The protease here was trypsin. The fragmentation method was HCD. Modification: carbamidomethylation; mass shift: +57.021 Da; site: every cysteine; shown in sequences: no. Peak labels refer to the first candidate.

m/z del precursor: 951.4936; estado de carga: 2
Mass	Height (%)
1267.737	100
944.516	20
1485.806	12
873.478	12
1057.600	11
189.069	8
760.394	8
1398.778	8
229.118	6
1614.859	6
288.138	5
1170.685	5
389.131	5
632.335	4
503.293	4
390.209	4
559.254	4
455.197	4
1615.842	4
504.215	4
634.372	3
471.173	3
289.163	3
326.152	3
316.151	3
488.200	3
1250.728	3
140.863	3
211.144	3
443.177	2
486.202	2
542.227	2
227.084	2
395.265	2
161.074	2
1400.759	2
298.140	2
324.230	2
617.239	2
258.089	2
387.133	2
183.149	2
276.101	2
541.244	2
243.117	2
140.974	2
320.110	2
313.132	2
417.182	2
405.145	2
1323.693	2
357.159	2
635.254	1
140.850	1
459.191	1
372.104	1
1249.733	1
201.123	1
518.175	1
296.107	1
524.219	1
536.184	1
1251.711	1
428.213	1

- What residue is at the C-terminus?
  Arginine, i.e. R.

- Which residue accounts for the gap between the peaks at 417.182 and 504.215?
  The distance between the peaks is 87.033, which fits the residue mass of serine (S), 87.032.

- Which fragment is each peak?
  1267.737 is y12; 944.516 is y9; 1485.806 is y14; 873.478 is y8; 1057.600 is y10; 189.069 is b2; 760.394 is y7; 1398.778 is y13; 229.118 is VE internal; 1614.859 is y15; 288.138 is b3; 1170.685 is y11; 632.335 is y6; 503.293 is y5; 390.209 is y4; 504.215 is b5; 634.372 is y12^2+; 289.163 is y3; 316.151 is VES internal; 211.144 is PL internal; 486.202 is b5-H2O; 395.265 is PLLA internal; 161.074 is a2; 298.140 is VES-H2O internal; 324.230 is PLL internal; 617.239 is b6-H2O; 183.149 is PL-CO internal; 417.182 is b4; 635.254 is b6; 1249.733 is y12-H2O; 201.123 is VE-CO internal

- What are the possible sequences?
  GMVESMPLLALQELTGGR
ID confidence: 0.99
Lower-ranked matches: none close

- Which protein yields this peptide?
  Electron transfer flavoprotein-ubiquinone oxidoreductase (etf-QO, Q6MPB3, Bdellovibrio bacteriovorus), residues 415 to 432.